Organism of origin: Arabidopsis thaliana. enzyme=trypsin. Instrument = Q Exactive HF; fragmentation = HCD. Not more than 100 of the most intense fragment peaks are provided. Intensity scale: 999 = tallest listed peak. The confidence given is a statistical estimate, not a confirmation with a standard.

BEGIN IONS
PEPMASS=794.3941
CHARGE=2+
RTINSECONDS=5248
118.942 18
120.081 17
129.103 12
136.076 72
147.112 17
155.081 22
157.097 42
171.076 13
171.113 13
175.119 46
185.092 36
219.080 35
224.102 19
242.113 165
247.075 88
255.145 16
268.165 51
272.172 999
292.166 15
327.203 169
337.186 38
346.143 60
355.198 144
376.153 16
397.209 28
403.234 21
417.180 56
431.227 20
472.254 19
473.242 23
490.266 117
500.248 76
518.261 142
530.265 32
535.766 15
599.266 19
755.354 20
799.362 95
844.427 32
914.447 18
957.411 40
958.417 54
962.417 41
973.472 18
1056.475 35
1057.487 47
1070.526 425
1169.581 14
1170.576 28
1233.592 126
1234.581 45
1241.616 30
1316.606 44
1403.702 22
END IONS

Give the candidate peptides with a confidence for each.
SPGLYPEGLTWDPR (99%)

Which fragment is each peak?
- 175.119: y1
- 272.172: y2
- 844.427: y7
- 973.472: y8
- 1070.526: y9
- 535.766: y9(2+)
- 1233.592: y10
- 1403.702: y12
- 185.092: b2
- 242.113: b3
- 355.198: b4
- 518.261: b5
- 1316.606: b12
- 255.145: y2-NH3
- 224.102: b3-H2O
- 337.186: b4-H2O
- 500.248: b5-H2O
- 157.097: a2
- 327.203: a4
- 490.266: a5
- 155.081: int(PG)
- 171.113: int(GL)
- 268.165: int(PGL)
- 397.209: int(PEGL)
- 431.227: int(PGLY)
- 136.076: imm. Y

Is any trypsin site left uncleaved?
None were missed.

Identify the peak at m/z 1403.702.
m/z 1403.702, ion y12, the last 12 residues (GLYPEGLTWDPR), charge 1+.